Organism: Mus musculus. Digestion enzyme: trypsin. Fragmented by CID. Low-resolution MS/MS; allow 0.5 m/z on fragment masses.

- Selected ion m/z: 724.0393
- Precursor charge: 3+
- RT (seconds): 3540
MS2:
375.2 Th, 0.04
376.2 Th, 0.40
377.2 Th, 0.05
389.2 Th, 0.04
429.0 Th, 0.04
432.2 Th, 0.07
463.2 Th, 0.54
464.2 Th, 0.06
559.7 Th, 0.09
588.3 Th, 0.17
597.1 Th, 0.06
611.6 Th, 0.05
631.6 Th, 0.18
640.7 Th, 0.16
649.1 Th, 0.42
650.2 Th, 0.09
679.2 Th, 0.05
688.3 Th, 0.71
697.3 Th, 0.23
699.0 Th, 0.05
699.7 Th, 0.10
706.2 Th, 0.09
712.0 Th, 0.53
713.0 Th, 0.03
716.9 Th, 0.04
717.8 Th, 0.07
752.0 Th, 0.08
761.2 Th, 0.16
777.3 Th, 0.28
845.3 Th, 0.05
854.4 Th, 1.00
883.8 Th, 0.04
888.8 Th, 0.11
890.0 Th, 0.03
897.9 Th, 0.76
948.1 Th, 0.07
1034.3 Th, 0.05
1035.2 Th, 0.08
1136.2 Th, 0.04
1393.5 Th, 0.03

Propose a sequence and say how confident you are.
(+229.16)-MAPSTC(+57.02)ASTGSLQWSK(+229.16)
Est. probability: 0.99

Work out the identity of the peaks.
y1 = 376.2, y1 iso1 = 377.2, y4^2 = 389.2, b2 = 432.2, y2 = 463.2, y2 iso1 = 464.2, b10-H2O^2 or a4 = 588.3, b10^2 = 597.1, y9^2 = 611.6, b11^2 = 640.7, y3 = 649.1, y3 iso1 = 650.2, b12-H2O^2 = 688.3, b12^2 = 697.3, b13^2 = 761.2, y4 = 777.3, b14-H2O^2 = 845.3, b14^2 = 854.4, b15-H2O^2 = 888.8, b15^2 = 897.9, y7 = 1034.3, b8 = 1035.2, b12 = 1393.5

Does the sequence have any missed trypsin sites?
No missed cleavages.

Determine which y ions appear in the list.
y1, y2, y3, y4, y7 and y9.